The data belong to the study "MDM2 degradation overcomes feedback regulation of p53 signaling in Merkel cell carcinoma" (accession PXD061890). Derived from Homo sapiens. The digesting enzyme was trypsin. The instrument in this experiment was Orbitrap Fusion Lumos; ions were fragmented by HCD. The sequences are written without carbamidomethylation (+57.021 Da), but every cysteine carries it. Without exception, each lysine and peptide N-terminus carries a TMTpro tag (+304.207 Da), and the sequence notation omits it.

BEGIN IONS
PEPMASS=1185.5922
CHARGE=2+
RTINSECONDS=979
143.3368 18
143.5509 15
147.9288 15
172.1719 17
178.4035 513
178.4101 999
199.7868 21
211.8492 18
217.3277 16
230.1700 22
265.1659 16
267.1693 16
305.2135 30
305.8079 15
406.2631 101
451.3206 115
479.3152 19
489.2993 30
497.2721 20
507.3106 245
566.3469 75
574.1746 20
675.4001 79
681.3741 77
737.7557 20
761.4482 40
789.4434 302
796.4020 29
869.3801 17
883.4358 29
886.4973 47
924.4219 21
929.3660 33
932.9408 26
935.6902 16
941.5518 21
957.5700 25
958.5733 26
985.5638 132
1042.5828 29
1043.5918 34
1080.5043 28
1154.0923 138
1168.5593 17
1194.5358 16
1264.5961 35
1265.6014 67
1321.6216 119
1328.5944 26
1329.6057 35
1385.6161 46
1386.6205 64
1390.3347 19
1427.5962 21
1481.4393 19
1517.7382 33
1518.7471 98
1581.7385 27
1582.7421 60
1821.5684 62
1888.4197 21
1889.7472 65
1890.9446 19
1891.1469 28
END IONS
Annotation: 451.32 is y1 +K; 566.35 is y2 +D; 681.37 is y3 +D; 796.40 is y4 +D; 883.44 is y5 +S; 1328.59 is y10; 1385.62 is y11 +G; 1581.74 is y13 +PV; 406.26 is b1 +T; 507.31 is b2 +T; 675.40 is b4 +PA; 789.44 is b5 +N; 886.50 is b6 +P; 985.56 is b7 +V; 1042.58 is b8 +G; 1264.60 is y10-CH4SO; 1321.62 is y11-CH4SO; 1517.74 is y13-CH4SO; 489.30 is b2-H2O; 479.32 is a2; 761.45 is a5; 957.57 is a7; 305.21 is cleaved tag; 958.57 is a7 iso1; 1043.59 is b8 iso1; 1329.61 is y10 iso1; 1386.62 is y11 iso1
Likeliest peptide: TTPANPVGPSGGM[Oxidation]SDDDK - high, 99%
Modifications: oxidation on M13
Molecular formula: C86[13C]14H162N22[15N]4O37S
Calculated mass: 2369.1666 Da
Mass error: +1.4 ppm
Explained intensity: 42%
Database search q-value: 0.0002
Observed mass: 2369.170 Da
Order not shown by the fragments: P3-A4, P9-M13